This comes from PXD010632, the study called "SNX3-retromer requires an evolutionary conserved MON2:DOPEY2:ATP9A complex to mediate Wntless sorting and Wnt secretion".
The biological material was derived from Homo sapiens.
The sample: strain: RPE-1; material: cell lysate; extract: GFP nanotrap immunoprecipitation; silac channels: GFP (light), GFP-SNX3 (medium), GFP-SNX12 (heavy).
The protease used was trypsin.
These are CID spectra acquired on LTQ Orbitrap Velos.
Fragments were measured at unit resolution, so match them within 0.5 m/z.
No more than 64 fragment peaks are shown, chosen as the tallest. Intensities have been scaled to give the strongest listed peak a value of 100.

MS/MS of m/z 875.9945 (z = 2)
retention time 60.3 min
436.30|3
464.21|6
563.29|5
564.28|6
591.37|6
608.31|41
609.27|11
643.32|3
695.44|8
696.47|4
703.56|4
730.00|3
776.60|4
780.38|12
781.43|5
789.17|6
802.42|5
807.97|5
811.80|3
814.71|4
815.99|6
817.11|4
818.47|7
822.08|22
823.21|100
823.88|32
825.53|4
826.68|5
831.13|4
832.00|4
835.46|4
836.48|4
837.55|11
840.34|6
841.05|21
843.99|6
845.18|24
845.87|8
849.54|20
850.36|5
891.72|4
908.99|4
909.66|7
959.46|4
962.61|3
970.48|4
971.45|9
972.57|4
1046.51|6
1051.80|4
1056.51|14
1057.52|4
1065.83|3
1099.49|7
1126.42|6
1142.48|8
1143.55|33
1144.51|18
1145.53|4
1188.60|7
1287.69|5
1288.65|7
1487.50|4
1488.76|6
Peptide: TR(+6)AEVK(+4)FEGDTLVNR(+6)
ID confidence: almost certain, 99%
Formula: C62[13C]12H119[2H]4N23O25
Calculated monoisotopic mass: 1749.9714 Da
Precursor mass error: +1.7 ppm
Matched intensity: 32%
Cleavages seen: 5 of 14
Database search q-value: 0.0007
Protein match: Green fluorescent protein (GFP, P42212)
Residues: 108-122
Observed mass: 1749.974 Da
Fragment matches:
mz,ion
608.31,y5
1143.55,b10
1144.51,b10 isotope
1056.51,y9
780.38,y7
609.27,y5 isotope
971.45,b8
695.44,b6
1188.60,y10
591.37,y5-NH3
464.21,b4
1287.69,y11
563.29,b5
781.43,y7 isotope
972.57,b8 isotope
696.47,b6 isotope
1057.52,y9 isotope
436.30,a4